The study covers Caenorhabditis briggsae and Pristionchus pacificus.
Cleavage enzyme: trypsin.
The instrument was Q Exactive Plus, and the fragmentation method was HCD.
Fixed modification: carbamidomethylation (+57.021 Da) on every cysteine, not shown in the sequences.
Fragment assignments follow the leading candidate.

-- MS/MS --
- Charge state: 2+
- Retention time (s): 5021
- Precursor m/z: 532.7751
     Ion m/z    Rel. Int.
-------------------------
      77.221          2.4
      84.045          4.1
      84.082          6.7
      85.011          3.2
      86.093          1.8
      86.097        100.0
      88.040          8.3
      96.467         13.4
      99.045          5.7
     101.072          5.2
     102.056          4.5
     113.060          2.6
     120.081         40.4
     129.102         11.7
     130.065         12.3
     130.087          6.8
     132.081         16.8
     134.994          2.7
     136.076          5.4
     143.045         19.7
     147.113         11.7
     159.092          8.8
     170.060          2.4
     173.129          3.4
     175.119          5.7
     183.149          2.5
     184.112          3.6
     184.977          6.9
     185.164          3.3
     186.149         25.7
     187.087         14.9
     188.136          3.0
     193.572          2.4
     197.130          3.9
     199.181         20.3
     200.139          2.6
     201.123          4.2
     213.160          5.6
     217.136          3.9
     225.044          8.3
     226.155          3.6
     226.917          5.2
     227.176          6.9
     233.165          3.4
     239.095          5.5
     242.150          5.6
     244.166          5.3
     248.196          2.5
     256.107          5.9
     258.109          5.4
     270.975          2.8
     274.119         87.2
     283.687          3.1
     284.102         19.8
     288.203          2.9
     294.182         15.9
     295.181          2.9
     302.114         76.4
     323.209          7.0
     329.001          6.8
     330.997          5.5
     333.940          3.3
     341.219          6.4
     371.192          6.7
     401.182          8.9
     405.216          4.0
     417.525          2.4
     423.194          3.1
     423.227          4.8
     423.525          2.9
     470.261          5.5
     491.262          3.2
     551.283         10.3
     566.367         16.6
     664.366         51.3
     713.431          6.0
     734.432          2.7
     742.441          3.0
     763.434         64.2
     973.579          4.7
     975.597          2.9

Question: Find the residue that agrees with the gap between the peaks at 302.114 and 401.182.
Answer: The distance between the peaks is 99.068, which fits the residue mass of valine (V), 99.068.

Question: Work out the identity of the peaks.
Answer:
| m/z | ion |
|---|---|
| 147.113 | y1 +K |
| 294.182 | y2 +F |
| 423.227 | y3 +E |
| 551.283 | y4 +Q |
| 664.366 | y5 +L |
| 763.434 | y6 +V |
| 302.114 | b2 +DW |
| 401.182 | b3 +V |
| 129.102 | y1-H2O |
| 130.087 | y1-NH3 |
| 405.216 | y3-H2O |
| 284.102 | b2-H2O |
| 88.040 | a1 |
| 274.119 | a2 |
| 185.164 | internal-VL-CO |
| 213.160 | internal-VL |
| 242.150 | internal-LQ |
| 258.109 | internal-QE |
| 341.219 | internal-VLQ |
| 371.192 | internal-LQE |
| 470.261 | internal-VLQE |
| 84.045 | Imm-E-H2O |
| 84.082 | Imm-K-NH3 |
| 86.097 | Imm-L/I |
| 101.072 | Imm-Q |
| 102.056 | Imm-E |
| 120.081 | Imm-F |
| 159.092 | Imm-W |

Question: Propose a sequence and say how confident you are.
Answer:
- DWVLQEFK [99%]

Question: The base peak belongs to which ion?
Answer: That's Imm-L/I at m/z 86.097, in other words the immonium ion of leucine or isoleucine.

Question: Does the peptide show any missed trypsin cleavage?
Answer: No missed sites.

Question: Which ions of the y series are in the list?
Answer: y1, y2, y3, y4, y5 and y6.

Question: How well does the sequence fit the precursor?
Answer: The calculated m/z is 532.7742, so the error is +1.7 ppm.